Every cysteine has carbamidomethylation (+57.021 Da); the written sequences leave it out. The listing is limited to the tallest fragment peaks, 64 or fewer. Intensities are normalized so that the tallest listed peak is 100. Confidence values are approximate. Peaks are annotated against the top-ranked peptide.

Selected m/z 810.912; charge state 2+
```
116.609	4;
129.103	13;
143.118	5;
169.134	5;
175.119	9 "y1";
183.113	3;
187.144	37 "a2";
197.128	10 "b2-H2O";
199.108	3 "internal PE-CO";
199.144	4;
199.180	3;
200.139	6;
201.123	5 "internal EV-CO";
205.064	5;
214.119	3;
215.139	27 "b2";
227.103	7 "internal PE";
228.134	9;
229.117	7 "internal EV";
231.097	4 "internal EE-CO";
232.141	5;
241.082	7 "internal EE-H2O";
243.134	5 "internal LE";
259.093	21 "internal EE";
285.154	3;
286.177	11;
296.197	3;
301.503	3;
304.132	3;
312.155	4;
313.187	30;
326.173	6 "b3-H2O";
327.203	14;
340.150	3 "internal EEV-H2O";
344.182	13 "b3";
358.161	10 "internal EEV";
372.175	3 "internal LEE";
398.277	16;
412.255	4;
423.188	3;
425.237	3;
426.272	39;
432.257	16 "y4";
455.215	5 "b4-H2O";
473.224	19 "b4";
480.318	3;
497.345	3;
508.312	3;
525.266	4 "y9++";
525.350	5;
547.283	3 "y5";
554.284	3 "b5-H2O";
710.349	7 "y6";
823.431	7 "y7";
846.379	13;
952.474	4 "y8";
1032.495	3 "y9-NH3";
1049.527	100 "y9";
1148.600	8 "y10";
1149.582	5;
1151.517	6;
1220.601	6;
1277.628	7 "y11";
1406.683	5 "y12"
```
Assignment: TLEEVPELYDSAVR - almost certain, 99%
Intensity explained: 60%
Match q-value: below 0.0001
Observed mass: 1619.809 Da

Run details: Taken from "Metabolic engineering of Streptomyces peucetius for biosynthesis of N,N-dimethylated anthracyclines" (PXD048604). Organism(s): Streptomyces peucetius subsp. caesius. Protease for the digest: trypsin. Precursors were fragmented using HCD; instrument: Q Exactive HF.